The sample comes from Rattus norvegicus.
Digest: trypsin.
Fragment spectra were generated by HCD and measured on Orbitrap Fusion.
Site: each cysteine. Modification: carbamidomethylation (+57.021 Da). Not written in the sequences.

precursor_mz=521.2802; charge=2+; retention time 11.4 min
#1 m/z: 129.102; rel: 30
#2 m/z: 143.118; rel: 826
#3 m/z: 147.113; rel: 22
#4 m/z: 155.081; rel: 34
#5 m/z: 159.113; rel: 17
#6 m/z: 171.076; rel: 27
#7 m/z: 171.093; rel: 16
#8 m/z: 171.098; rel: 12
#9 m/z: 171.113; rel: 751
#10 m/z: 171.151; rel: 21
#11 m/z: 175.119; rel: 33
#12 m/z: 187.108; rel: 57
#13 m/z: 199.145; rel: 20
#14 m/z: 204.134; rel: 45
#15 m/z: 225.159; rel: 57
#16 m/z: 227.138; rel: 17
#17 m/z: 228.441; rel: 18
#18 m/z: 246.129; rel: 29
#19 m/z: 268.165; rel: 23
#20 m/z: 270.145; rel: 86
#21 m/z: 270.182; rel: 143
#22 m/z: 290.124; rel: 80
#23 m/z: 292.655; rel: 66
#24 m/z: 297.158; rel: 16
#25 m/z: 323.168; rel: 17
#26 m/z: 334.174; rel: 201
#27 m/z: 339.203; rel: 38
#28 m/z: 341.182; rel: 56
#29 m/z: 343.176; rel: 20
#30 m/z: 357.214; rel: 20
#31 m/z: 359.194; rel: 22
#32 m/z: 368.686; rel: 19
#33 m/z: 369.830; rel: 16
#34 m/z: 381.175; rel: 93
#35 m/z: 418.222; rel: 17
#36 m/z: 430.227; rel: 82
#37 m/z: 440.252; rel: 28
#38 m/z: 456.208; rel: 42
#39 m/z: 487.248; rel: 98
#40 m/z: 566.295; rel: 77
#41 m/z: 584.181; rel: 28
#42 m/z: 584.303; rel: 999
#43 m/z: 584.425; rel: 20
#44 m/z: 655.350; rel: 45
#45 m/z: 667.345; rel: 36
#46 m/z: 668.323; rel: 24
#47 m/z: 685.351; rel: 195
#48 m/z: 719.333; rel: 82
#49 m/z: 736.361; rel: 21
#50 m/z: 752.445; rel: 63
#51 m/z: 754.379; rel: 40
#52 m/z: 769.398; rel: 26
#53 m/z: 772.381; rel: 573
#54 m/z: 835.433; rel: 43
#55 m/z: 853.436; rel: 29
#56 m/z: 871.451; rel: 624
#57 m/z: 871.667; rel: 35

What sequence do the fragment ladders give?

The neutral mass is 1040.546 Da for the 2+ precursor at m/z 521.2802.

y series read C-terminus first; origin at water plus a proton (19.018):
y1 147.113: +128.095 = K
y2 204.134: +57.021 = G
y4 430.227: +226.093 = a gap (could be E + P, in either order)
y5 487.248: +57.021 = G
y6 584.303: +97.055 = P
y7 685.351: +101.048 = T
y8 772.381: +87.030 = S
y9 871.451: +99.070 = V
Subtract the last y ion from the whole peptide (MH+): 170.10 = a gap (could be A + V, or G + L/I, in either order)

Here is the b series, read from the N-terminus and starting from a proton (1.007):
b2 171.113: +170.106 = a gap (could be A + V, or G + L/I, in either order)
b3 270.182: +99.069 = V
b4 357.214: +87.032 = S

What the steps support is <170.106>VSTPG<226.093>GK; they leave the rest open.

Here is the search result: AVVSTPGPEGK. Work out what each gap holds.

170.106 Da is AV, whose residues add up to 170.106.
226.093 Da is PE, whose residues add up to 226.095.
Calculated mass 1040.550 Da; observed 1040.546 Da.

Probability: 99%
Assignments: 129.102 is y1-H2O | 143.118 is a2 | 147.113 is y1 | 155.081 is int PG | 171.113 is b2 | 171.151 is int VV-CO | 187.108 is y2-NH3 | 199.145 is int VV | 204.134 is y2 | 270.182 is b3 | 292.655 is y6++ | 334.174 is y7-H2O++ | 339.203 is b4-H2O | 343.176 is y7++ | 357.214 is b4 | 381.175 is int PGPE | 430.227 is y4 | 440.252 is b5-H2O | 487.248 is y5 | 566.295 is y6-H2O | 584.303 is y6 | 667.345 is y7-H2O | 668.323 is y7-NH3 | 685.351 is y7 | 754.379 is y8-H2O | 772.381 is y8 | 853.436 is y9-H2O | 871.451 is y9